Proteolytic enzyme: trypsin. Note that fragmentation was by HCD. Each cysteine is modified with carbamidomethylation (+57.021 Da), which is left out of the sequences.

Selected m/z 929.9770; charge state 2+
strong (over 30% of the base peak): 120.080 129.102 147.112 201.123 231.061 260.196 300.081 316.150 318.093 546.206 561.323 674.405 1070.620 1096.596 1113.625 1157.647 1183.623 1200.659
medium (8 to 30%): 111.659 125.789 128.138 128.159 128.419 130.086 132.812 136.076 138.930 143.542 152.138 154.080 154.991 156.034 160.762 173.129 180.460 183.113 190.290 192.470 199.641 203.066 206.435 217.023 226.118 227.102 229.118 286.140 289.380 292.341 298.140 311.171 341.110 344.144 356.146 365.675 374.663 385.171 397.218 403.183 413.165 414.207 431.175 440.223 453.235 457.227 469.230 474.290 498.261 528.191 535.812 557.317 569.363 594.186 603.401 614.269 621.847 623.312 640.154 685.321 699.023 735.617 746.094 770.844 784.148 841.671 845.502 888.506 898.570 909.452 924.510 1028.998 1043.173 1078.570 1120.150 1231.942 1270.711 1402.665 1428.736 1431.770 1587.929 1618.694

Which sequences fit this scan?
{"DDSLDLSPQGR(cit)LSDVLK": "99%"}

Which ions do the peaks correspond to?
[(129.10, "y1-18"), (130.09, "y1-17"), (147.11, "y1"), (203.07, "a2"), (231.06, "b2"), (260.20, "y2"), (298.14, "int(DSL-18)"), (300.08, "b3-18"), (316.15, "int(DSL)"), (318.09, "b3"), (403.18, "a4"), (413.17, "b4-18"), (431.18, "b4"), (440.22, "int(PQGR(cit))"), (474.29, "y4"), (528.19, "b5-18"), (546.21, "b5"), (557.32, "y10(2+)"), (561.32, "y5"), (674.41, "y6"), (888.51, "y8"), (1096.60, "y10-17"), (1113.63, "y10"), (1183.62, "y11-17"), (1200.66, "y11")]

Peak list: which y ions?
y1, y2, y4, y5, y6, y8, y10 and y11.

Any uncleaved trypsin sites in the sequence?
No missed sites.